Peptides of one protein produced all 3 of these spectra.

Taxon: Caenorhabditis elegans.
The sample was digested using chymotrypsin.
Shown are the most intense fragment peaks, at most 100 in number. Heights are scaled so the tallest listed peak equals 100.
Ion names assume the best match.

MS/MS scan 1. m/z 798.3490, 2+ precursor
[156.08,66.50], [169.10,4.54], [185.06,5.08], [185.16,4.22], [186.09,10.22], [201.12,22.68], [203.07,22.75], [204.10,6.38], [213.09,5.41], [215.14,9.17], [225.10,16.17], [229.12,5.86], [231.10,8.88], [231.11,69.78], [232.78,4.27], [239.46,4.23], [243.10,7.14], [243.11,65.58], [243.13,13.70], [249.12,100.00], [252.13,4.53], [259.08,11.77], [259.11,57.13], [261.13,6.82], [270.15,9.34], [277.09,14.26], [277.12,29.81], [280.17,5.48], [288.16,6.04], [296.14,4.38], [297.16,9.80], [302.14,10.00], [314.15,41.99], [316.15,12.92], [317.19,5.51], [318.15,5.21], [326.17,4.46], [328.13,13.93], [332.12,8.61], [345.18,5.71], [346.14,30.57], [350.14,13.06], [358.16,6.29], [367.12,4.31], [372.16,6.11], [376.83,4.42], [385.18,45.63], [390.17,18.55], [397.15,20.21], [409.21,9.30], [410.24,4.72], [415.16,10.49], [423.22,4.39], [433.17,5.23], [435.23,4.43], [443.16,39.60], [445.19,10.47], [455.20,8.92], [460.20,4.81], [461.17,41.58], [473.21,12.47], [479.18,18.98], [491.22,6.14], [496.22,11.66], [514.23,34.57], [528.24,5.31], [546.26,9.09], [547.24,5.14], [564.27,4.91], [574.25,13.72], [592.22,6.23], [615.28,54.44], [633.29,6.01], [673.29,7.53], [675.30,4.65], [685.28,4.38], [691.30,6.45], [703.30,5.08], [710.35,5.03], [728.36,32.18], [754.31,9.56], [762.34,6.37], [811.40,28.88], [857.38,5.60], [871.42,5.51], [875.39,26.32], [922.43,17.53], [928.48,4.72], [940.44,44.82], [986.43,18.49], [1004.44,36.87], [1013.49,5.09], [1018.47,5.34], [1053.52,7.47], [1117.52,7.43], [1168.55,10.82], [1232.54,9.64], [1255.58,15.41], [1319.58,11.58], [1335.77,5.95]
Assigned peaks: 156.08 is y1; 185.06 is int SD-H2O; 201.12 is int DI-CO; 203.07 is int SD; 213.09 is int TE-H2O; 215.14 is int LT; 225.10 is y2-H2O; 229.12 is int DI; 231.10 is int TE; 243.11 is y2; 243.13 is int IE; 249.12 is a2; 259.08 is int EM[Oxidation]-H2O; 259.11 is b2-H2O; 261.13 is int M[Oxidation]L; 277.09 is int EM[Oxidation]; 277.12 is b2; 296.14 is y3-H2O; 302.14 is int TEA; 314.15 is y3; 316.15 is int SDI; 332.12 is int FSD-H2O; 346.14 is b3-H2O; 350.14 is int FSD; 358.16 is int DIE; 372.16 is int IEM[Oxidation]-H2O; 385.18 is y4; 390.17 is int IEM[Oxidation]; 445.19 is int SDIE; 461.17 is b4-H2O; 479.18 is b4; 491.22 is int EM[Oxidation]LT; 496.22 is y5-H2O; 514.23 is y5; 574.25 is b5-H2O; 615.28 is y6; 703.30 is b6-H2O; 710.35 is y7-H2O; 728.36 is y7; 811.40 is y8-CH4SO; 857.38 is y8-H2O; 875.39 is y8; 940.44 is y9-CH4SO; 986.43 is y9-H2O; 1004.44 is y9; 1018.47 is b9-CH4SO; 1053.52 is y10-CH4SO; 1117.52 is y10; 1168.55 is y11-CH4SO; 1232.54 is y11; 1255.58 is y12-CH4SO; 1319.58 is y12
Possible sequences:
- EFSDIEM[Oxidation]LTEAASH [confident]

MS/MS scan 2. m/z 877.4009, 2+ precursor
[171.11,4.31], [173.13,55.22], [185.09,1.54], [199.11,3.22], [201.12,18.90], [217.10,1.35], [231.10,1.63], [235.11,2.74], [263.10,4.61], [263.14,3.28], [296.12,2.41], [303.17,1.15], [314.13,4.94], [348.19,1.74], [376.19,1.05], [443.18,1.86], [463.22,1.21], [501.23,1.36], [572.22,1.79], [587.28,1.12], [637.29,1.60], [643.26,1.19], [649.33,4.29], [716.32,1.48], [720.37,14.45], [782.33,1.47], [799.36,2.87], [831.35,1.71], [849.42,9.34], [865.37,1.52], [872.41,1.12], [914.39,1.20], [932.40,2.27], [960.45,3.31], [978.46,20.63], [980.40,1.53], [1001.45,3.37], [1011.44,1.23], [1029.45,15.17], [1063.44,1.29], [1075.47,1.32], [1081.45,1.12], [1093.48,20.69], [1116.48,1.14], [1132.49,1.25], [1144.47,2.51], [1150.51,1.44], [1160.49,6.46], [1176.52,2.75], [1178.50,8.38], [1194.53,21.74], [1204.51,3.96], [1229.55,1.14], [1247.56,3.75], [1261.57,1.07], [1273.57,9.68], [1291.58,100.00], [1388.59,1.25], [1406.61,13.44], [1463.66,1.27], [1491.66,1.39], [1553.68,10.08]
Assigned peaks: 171.11 is int PT-CO; 173.13 is a2; 199.11 is int PT; 201.12 is b2; 231.10 is int TE; 235.11 is int FD-CO; 263.10 is int FD; 263.14 is y2; 296.12 is int DPT-H2O; 314.13 is int DPT; 348.19 is b3; 376.19 is int IFD; 443.18 is int PTDE; 463.22 is b4; 572.22 is int PTDEE; 637.29 is y11-H2O++; 643.26 is int PTDEEA; 649.33 is y5; 720.37 is y6; 849.42 is y7; 960.45 is y8-H2O; 978.46 is y8; 1075.47 is y9-H2O; 1093.48 is y9; 1176.52 is y10-H2O; 1194.53 is y10; 1261.57 is b11; 1273.57 is y11-H2O; 1291.58 is y11; 1388.59 is y12-H2O; 1406.61 is y12; 1463.66 is a13; 1491.66 is b13; 1553.68 is y13
Possible sequences:
- SIFDPTDEEARTEML [confident]

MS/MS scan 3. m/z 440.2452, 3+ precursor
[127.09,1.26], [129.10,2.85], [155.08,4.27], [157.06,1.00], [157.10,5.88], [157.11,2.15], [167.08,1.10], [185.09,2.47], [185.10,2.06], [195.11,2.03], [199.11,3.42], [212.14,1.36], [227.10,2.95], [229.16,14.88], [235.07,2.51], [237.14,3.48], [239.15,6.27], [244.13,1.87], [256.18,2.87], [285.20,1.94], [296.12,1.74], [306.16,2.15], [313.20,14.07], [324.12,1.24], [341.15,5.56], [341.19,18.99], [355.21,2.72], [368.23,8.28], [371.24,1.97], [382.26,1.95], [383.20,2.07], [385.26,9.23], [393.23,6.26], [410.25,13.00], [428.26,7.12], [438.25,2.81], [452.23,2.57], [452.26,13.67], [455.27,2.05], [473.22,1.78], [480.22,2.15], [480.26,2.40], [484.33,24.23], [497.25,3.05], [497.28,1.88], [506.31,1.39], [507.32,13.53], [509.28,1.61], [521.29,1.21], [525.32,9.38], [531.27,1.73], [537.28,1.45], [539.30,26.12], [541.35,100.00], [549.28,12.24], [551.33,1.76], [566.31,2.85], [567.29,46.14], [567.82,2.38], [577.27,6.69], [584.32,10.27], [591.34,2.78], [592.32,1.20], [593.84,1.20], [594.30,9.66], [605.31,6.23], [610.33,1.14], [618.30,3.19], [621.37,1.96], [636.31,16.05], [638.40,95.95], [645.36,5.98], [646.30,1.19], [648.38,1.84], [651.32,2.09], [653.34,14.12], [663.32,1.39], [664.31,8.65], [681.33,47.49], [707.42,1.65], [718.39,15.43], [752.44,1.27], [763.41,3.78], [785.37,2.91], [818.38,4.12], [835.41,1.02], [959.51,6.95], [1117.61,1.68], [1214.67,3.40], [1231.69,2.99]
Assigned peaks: 127.09 is int PG-CO; 155.08 is int PG; 157.10 is a2; 167.08 is b2-H2O; 185.09 is b2; 199.11 is int PE-CO; 227.10 is int PE; 229.16 is y2; 256.18 is int VR; 313.20 is a3; 341.15 is int PEN; 341.19 is b3; 368.23 is y3-NH3; 383.20 is int RPE; 385.26 is y3; 410.25 is a4; 438.25 is b4; 480.26 is int PRPE; 484.33 is y4; 497.25 is int RPEN; 537.28 is b10-NH3++; 539.30 is a5; 541.35 is y5; 549.28 is b5-H2O; 567.29 is b5; 567.82 is y10++; 594.30 is int PRPEN; 621.37 is y6-NH3; 638.40 is y6; 653.34 is a6; 663.32 is b6-H2O; 664.31 is b6-NH3; 681.33 is b6; 752.44 is y7; 818.38 is b8-NH3; 835.41 is b8; 1117.61 is y10-NH3; 1214.67 is y11-NH3; 1231.69 is y11
Possible sequences:
- SPRPENPGVRPL [confident]

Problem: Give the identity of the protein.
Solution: Hydroxyacid-oxoacid transhydrogenase, mitochondrial (hphd-1, Q9U2M4).

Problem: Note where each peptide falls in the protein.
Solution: SPRPENPGVRPL (257-268), SIFDPTDEEARTEML (294-308), EFSDIEMLTEAASH (424-437).

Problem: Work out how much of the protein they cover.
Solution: 9% coverage, from 41 of 465 residues.